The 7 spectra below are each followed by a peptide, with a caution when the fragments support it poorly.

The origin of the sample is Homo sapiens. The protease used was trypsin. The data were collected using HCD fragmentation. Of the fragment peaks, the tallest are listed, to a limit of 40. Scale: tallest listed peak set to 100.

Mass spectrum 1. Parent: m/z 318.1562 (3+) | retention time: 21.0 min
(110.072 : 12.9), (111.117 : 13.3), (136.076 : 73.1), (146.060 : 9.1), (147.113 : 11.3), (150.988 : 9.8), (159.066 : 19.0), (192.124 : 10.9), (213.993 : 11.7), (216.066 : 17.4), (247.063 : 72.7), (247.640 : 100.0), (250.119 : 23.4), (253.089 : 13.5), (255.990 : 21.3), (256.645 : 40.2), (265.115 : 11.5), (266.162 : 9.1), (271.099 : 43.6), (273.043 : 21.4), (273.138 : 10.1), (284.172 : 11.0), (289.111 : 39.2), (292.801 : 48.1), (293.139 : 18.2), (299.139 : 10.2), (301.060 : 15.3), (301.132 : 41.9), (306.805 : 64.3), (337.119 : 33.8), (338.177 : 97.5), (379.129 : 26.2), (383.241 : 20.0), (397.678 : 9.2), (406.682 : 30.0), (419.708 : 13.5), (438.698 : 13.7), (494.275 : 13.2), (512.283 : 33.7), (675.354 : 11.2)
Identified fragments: 147.11 y1 +K | 284.17 y2 +H | 383.24 y3 +V | 192.12 y3(2+) | 512.28 y4 +E | 256.65 y4(2+) | 675.35 y5 +Y | 338.18 y5(2+) | 419.71 y6(2+) +Y | 266.16 y2-H2O | 494.28 y4-H2O | 247.64 y4-H2O(2+) | 250.12 a2 | 110.07 H immonium | 136.08 Y immonium
Possible sequences: {"NYYEVHK": "confident, 99%"}

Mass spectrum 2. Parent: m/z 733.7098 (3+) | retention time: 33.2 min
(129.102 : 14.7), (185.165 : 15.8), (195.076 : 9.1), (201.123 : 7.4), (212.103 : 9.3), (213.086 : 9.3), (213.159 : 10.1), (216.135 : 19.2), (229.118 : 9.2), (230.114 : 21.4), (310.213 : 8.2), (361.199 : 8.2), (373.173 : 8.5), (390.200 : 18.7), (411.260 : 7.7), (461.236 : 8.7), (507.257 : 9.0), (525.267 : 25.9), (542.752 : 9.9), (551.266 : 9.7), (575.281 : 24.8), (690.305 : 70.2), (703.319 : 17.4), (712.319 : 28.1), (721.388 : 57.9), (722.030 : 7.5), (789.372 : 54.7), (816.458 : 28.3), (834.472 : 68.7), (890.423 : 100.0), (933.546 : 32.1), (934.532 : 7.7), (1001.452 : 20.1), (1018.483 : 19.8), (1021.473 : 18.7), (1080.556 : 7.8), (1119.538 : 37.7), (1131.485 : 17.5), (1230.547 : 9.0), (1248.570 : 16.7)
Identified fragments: 390.20 y3 +NEK | 461.24 y4 +A | 575.28 y5 +N | 690.31 y6 +D | 789.37 y7 +V | 890.42 y8 +T | 1018.48 y9 +Q | 1119.54 y10 +T | 1248.57 y11 +E | 129.10 y1-H2O | 373.17 y3-NH3 | 1001.45 y9-NH3 | 551.27 y10-H2O(2+) | 525.27 b5-H2O | 721.39 b7-H2O | 361.20 b7-H2O(2+) | 834.47 b8-H2O | 933.55 b9-H2O | 934.53 b9-NH3 | 185.17 internal VL-CO | 201.12 internal TV | 212.10 internal TQ-H2O | 213.16 internal VL | 229.12 internal VE | 230.11 internal TQ | 310.21 internal PVL | 411.26 internal TPVL
Possible sequences: {"[Acetyl]-AEAKTPVLVETQTVDNANEK": "probable, 85%", "AEAK[Acetyl]TPVLVETQTVDNANEK": "unlikely, 5%"}

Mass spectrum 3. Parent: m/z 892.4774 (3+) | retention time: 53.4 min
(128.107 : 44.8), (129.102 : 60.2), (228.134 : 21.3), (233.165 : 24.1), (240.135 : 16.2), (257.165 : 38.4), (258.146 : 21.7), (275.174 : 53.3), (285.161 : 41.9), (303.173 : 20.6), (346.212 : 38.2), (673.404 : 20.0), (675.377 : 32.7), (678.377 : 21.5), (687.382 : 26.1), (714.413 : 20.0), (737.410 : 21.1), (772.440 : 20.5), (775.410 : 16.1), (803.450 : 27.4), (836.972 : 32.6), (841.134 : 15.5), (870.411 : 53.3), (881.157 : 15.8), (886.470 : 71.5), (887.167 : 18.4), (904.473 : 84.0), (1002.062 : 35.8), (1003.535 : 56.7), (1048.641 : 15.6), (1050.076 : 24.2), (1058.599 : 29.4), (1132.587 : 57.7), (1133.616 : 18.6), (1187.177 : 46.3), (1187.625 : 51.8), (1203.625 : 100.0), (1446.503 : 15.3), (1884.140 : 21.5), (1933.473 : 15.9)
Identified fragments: 275.17 y2 +QK | 346.21 y3 +A | 675.38 y6 +SEI | 904.47 y8 +TQ | 1003.54 y9 +V | 1132.59 y10 +E | 1203.63 y11 +A | 303.17 b2 +[Acetyl]-LF | 673.40 b5 +EKL | 687.38 b11(2+) | 772.44 b13(2+) +VA | 886.47 b15(2+) +EV | 129.10 y1-H2O | 257.17 y2-H2O | 258.15 y2-NH3 | 1050.08 y19-NH3(2+) | 285.16 b2-H2O | 678.38 b11-H2O(2+) | 128.11 a1 | 228.13 internal LN
Possible sequences: {"[Acetyl]-LFEKLESEKLNVAEVTQSEIAQK": "probable, 90%"}

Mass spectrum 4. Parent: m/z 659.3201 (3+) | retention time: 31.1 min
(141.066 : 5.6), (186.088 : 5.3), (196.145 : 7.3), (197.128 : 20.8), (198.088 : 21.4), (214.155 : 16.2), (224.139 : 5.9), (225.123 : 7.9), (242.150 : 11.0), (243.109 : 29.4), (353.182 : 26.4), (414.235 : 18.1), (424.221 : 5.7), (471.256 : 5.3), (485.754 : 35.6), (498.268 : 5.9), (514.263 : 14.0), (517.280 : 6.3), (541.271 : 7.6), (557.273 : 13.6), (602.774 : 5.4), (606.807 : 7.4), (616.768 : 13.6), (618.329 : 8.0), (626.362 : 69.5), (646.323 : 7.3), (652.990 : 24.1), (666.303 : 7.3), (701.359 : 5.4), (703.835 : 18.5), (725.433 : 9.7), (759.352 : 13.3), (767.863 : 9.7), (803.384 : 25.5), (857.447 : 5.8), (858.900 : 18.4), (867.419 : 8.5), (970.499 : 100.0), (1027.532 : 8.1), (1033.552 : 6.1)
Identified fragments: 626.36 y5 | 725.43 y6 +V | 1033.55 y10 | 517.28 y10(2+) | 646.32 y12(2+) +EE | 703.84 y13(2+) +D | 767.86 y14(2+) +Q | 803.38 y15(2+) +A | 242.15 b2 +QL | 759.35 y14-NH3(2+) | 858.90 y16-H2O(2+) | 224.14 b2-H2O | 225.12 b2-NH3 | 353.18 b3-H2O | 424.22 b4-H2O | 214.16 a2 | 197.13 internal VP
Possible sequences: {"QLQ[Deamidated]AQDEEGGGHVPERPK": "possible, 40%", "Q[Deamidated]LQAQDEEGGGHVPERPK": "unlikely, 30%", "QLQAQDEEGGGHVPERPK as its M+1 isotope": "unlikely, 20%"}

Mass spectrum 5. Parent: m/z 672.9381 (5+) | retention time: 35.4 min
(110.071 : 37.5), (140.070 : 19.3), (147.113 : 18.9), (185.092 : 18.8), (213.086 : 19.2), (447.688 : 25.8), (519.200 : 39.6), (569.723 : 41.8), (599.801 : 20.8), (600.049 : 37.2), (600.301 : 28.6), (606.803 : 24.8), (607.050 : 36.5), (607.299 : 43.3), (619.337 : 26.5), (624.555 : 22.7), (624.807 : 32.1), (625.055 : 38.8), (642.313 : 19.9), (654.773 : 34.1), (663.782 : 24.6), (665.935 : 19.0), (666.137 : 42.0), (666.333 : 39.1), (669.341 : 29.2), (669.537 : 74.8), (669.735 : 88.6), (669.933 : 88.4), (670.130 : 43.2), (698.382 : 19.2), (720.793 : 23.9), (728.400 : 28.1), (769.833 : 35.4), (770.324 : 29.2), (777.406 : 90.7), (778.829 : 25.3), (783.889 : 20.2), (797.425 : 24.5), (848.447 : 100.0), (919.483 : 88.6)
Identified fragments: 147.11 y1 +K | 619.34 y6 | 777.41 y8 +GT | 848.45 y9 +A | 919.48 y10 +A | 728.40 y15(2+) | 663.78 b12(2+) | 778.83 b14(2+) +MV | 213.09 b2-H2O | 519.20 b9-H2O(2+) | 569.72 b10-H2O(2+) | 654.77 b12-H2O(2+) | 720.79 b13-NH3(2+) | 769.83 b14-H2O(2+) | 770.32 b14-NH3(2+) | 669.34 parent-H2O(5+) | 669.54 parent-NH3(5+) | 110.07 H immonium | 669.74 parent-NH3(5+) 13C | 669.93 parent-NH3(5+) 13C2 | 670.13 parent-NH3(5+) 13C3
Possible sequences: {"ETEDDRGHDTIGMVVIHKTGHIAAGTSTNGIK": "probable, 90%"}

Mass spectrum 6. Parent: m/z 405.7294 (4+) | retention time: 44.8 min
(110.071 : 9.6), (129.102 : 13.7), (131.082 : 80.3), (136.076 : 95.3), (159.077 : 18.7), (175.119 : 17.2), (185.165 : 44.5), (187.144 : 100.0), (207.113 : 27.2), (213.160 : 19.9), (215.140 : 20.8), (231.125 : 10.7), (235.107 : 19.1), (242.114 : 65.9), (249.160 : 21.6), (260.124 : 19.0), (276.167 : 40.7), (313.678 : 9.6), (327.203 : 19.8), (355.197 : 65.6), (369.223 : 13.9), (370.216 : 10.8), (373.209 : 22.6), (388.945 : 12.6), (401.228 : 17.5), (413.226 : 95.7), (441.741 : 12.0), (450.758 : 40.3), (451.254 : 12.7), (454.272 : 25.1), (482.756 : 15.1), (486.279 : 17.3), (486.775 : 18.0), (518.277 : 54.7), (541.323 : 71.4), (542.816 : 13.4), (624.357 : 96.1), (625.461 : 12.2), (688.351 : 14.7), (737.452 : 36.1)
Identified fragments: 175.12 y1 +R | 276.17 y2 +T | 413.23 y3 +H | 207.11 y3(2+) | 541.32 y4 +K | 688.35 y5 +M[Oxidation] | 401.23 y6(2+) +L | 482.76 y7(2+) +Y | 518.28 y8(2+) +A | 624.36 y10(2+) +VI | 159.08 b2 +SA | 260.12 b3 +T | 373.21 b4 +I | 369.22 y6-CH4SO(2+) | 450.76 y7-CH4SO(2+) | 486.28 y8-CH4SO(2+) | 242.11 b3-H2O | 355.20 b4-H2O | 131.08 a2 | 185.17 internal IV-CO | 187.14 internal TI-CO | 213.16 internal IV | 215.14 internal TI | 235.11 internal AY | 110.07 H immonium | 136.08 Y immonium
Possible sequences: {"SATIVIAYLM[Oxidation]KHTR": "confident, 99%"}

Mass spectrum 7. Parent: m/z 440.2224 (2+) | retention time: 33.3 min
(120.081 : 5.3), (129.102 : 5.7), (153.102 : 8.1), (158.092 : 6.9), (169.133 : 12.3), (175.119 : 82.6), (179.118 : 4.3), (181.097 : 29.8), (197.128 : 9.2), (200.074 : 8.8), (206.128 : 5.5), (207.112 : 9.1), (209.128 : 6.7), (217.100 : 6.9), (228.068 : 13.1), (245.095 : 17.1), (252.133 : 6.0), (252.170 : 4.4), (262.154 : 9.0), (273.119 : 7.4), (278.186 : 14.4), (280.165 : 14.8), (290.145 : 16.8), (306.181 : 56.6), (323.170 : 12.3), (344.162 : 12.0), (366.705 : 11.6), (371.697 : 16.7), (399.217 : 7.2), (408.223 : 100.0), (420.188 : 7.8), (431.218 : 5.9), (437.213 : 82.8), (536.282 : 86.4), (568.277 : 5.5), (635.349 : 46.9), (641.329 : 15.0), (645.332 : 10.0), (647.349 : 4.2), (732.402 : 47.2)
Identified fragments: 175.12 y1 +R | 290.15 y2 +D | 437.21 y3 +F | 536.28 y4 +V | 635.35 y5 +V | 732.40 y6 +P | 366.71 y6(2+) | 245.10 b2 +M[Oxidation]P | 344.16 b3 +V | 158.09 y1-NH3 | 273.12 y2-NH3 | 420.19 y3-NH3 | 181.10 b2-CH4SO | 280.17 b3-CH4SO | 641.33 b6-CH4SO | 217.10 a2 | 408.22 parent-CH4SO(2+) | 431.22 parent-H2O(2+) | 169.13 internal PV-CO | 197.13 internal PV | 120.08 F immonium
Possible sequences: {"M[Oxidation]PVVFDR": "confident, 99%"}